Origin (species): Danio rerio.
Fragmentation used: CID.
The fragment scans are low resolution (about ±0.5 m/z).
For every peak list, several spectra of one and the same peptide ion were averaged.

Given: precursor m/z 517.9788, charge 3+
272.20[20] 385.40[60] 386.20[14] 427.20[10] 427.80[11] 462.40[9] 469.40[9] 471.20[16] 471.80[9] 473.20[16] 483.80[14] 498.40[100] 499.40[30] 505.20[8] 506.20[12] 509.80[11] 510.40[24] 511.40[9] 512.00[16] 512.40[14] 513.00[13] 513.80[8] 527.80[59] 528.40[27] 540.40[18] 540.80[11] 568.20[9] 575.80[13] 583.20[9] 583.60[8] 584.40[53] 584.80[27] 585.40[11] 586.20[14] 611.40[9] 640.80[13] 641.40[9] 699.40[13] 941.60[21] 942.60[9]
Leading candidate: SGSLQILNQLLLPR [almost certain, 99%]
Modifications: none | Molecular formula: C69H122N20O20 | Calculated monoisotopic mass: 1550.9144 Da | Intensity explained: 67% | Protein match: Methylthioribose-1-phosphate isomerase (mri1, A9JRE2) | Position in protein: 10-23
Interpreted peaks: 498.40 = y4, 385.40 = y3, 527.80 = b10^2+, 584.40 = b11^2+, 499.40 = y4 13C, 941.60 = b9, 272.20 = y2, 540.40 = y9^2+, 473.20 = b5, 471.20 = b9^2+, 512.00 = parent-18^3+, 483.80 = y8^2+, 586.20 = b6, 386.20 = y3 13C, 699.40 = b7, 640.80 = b12^2+, 427.20 = y7^2+, 611.40 = y5, 942.60 = b9 13C, 462.40 = b9-18^2+